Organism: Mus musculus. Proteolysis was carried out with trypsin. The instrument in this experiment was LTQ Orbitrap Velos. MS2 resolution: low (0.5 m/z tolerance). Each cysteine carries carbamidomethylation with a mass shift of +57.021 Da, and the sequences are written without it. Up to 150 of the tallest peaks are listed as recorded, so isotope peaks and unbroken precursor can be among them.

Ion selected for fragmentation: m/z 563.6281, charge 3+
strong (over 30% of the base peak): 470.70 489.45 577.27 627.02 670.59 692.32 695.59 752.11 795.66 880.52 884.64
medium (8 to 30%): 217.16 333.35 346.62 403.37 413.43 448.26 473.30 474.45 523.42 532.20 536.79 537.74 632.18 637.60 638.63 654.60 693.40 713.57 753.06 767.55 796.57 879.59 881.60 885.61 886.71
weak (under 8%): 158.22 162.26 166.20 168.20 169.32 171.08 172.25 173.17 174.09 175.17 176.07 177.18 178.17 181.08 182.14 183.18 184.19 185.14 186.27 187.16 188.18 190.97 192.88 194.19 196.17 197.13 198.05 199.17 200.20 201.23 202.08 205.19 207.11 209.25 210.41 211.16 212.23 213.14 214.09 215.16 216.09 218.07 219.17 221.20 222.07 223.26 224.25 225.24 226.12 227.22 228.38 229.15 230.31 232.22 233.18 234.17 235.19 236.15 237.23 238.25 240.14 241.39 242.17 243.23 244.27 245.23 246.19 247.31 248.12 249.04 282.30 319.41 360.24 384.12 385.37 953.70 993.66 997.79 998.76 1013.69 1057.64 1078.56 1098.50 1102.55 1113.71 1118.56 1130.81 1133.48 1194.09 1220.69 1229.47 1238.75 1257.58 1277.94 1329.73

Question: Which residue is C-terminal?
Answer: Arginine, symbol R.

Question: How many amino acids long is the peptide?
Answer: Length: 15 residues.

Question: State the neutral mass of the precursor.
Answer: In daltons, 1687.862, from (m/z − 1.00728) × 3.

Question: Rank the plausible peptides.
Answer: VSIIKEDVIDEDSAR
Certainty: 99%
Competing matches: none in contention

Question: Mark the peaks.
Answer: 175.17 = y1, 333.35 = y3, 448.26 = y4, 577.27 = y5, 692.32 = y6, 346.62 = y6++, 403.37 = y7++, 638.63 = y11++, 695.59 = y12++, 752.11 = y13++, 795.66 = y14++, 187.16 = b2, 413.43 = b4, 670.59 = b6, 884.64 = b8, 229.15 = y2-NH3, 282.30 = b3-H2O, 523.42 = b5-H2O, 767.55 = b7-H2O, 713.57 = b13-H2O++, 385.37 = a4, 693.40 = y6 isotope, 885.61 = b8 isotope

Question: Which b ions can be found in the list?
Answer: b2, b4, b6 and b8.

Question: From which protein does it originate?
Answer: PAS domain containing repressor 1 (Pasd1, J9JI72), residues 412 to 426 (shared; other genes: 1).

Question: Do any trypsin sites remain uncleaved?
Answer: The chain stayed uncut after K5, which makes 1.

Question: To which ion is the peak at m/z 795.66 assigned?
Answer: The peak at m/z 795.66 is y14++: the last 14 residues (SIIKEDVIDEDSAR), charge 2+.